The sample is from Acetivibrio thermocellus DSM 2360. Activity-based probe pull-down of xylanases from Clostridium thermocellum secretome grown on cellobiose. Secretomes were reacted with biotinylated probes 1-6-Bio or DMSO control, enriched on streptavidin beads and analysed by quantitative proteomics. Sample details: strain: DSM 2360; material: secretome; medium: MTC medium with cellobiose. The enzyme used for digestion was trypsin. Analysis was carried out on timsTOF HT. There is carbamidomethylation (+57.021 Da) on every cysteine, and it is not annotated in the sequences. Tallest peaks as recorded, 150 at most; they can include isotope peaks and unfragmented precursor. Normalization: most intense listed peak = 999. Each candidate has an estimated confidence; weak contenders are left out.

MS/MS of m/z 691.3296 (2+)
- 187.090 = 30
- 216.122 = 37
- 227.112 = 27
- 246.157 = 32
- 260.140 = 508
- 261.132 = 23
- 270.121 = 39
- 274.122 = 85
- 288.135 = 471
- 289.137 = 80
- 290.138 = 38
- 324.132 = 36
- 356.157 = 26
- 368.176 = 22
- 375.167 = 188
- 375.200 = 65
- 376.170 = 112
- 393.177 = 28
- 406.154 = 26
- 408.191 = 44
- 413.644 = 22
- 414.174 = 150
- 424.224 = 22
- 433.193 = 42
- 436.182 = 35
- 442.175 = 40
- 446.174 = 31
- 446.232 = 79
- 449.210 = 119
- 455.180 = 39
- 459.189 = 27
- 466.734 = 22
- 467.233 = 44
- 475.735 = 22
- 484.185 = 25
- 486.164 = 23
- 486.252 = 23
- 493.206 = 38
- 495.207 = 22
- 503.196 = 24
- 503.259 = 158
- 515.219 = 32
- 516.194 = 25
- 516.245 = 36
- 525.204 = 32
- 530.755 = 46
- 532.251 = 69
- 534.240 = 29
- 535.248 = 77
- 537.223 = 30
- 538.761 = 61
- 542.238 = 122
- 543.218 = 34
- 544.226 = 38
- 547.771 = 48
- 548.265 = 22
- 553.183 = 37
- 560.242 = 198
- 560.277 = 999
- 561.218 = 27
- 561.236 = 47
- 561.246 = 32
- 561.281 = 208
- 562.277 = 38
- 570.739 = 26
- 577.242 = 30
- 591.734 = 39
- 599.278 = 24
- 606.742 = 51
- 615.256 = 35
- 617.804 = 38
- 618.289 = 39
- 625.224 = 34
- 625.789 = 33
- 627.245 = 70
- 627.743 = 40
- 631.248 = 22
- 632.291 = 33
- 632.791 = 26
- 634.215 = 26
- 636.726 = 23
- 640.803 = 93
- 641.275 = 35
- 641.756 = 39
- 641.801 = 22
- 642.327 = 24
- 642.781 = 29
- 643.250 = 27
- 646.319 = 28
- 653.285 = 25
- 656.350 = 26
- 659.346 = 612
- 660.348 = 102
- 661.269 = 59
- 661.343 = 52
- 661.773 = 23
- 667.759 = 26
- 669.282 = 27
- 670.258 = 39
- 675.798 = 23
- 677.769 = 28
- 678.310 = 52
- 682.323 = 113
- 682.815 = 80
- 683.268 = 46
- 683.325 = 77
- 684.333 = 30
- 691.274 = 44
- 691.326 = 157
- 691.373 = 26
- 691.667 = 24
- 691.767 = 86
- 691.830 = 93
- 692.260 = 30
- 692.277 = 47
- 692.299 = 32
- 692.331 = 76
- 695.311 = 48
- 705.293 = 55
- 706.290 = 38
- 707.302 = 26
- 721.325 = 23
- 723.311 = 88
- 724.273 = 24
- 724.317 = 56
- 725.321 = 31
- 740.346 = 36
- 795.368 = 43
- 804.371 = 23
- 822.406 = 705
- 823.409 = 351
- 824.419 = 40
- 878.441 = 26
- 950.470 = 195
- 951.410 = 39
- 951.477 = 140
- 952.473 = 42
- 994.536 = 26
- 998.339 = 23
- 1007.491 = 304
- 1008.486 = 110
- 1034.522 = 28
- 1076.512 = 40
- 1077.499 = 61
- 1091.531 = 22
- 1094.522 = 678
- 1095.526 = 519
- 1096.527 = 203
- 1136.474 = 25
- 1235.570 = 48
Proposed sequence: TWSGQYVGGAEAR
Conf.: high
Mods: none
Explained intensity: 68%
Protein: Streptavidin (P22629)
Location: 115-127
Measured neutral mass: 1380.645 Da
Order not shown by the fragments: A12-R13
Annotation:
246.157 → y2
260.140 → a2
270.121 → b2-H2O
288.135 → b2
289.137 → b2 isotope
375.167 → b3
375.200 → y3
414.174 → b4-H2O
436.182 → internal-SGQY
446.232 → y4
466.734 → y9-H2O²⁺
467.233 → y9-NH3²⁺
475.735 → y9²⁺
503.259 → y5
532.251 → a5
538.761 → y11-H2O²⁺
542.238 → b5-H2O
543.218 → b5-NH3
547.771 → y11²⁺
560.242 → b5
560.277 → y6
632.291 → y12-NH3²⁺
632.791 → y12-NH3²⁺ isotope
640.803 → y12²⁺
642.327 → y7-NH3
659.346 → y7
660.348 → y7 isotope
682.323 → p-H2O²⁺
682.815 → p-NH3²⁺
691.326 → p²⁺
695.311 → a6
705.293 → b6-H2O
706.290 → b6-H2O isotope
723.311 → b6
724.317 → b6 isotope
725.321 → b6 2nd isotope
804.371 → b7-H2O
822.406 → y8
823.409 → y8 isotope
824.419 → y8 2nd isotope
950.470 → y9
951.477 → y9 isotope
952.473 → y9 2nd isotope
1007.491 → y10
1008.486 → y10 isotope
1076.512 → y11-H2O
1077.499 → y11-NH3
1094.522 → y11
1095.526 → y11 isotope
1096.527 → y11 2nd isotope